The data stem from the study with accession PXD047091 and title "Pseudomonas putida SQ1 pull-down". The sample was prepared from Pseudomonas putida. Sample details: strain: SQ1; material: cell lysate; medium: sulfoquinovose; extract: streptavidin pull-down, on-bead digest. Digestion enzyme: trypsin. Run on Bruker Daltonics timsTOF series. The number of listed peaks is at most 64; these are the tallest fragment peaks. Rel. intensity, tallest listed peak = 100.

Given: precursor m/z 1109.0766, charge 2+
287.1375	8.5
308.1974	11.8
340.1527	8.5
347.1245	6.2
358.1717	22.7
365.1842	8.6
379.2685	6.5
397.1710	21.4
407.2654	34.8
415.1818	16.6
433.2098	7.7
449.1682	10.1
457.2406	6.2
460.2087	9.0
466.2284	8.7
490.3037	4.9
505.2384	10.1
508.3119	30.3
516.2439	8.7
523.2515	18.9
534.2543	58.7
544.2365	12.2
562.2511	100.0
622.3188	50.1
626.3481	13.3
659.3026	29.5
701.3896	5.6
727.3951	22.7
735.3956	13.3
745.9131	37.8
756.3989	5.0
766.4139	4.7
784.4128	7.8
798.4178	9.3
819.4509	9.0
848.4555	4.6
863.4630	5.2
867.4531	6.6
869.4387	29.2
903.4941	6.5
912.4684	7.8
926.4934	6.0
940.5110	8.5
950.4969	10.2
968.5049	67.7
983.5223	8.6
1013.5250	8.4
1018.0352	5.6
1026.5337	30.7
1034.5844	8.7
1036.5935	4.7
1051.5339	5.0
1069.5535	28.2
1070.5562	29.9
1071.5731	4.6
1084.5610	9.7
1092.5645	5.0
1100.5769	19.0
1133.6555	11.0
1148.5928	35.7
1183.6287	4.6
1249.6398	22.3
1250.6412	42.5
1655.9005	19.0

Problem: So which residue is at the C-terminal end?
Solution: F (phenylalanine).

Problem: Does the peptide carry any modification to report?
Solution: Negative.

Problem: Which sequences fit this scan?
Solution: EDLGFPPLVTPTSQIVGTQAF [99%]

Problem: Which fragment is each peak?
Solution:
308.1974,internal PPL
340.1527,b3-H2O+
358.1717,internal GTQA
365.1842,y3+
397.1710,b4-H2O+
407.2654,internal PPLV
415.1818,b4+
433.2098,internal DLGF
466.2284,y4+
505.2384,y5-H2O+
508.3119,internal PPLVT
523.2515,y5+
534.2543,a5+
544.2365,b5-H2O+
562.2511,b5+
622.3188,y6+
626.3481,internal PTSQIV
659.3026,b6+
735.3956,y7+
863.4630,y8+
869.4387,b8+
940.5110,a9+
950.4969,y9+
968.5049,b9+
1051.5339,y10+
1069.5535,b10+
1070.5562,b10+ 13C
1148.5928,y11+
1249.6398,y12+
1655.9005,y16+

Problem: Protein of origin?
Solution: Oxaloacetate decarboxylase subunit alpha (oadA, A0A2Z4RP85), residues 330 to 350; the same sequence is also encoded elsewhere (other genes: 10).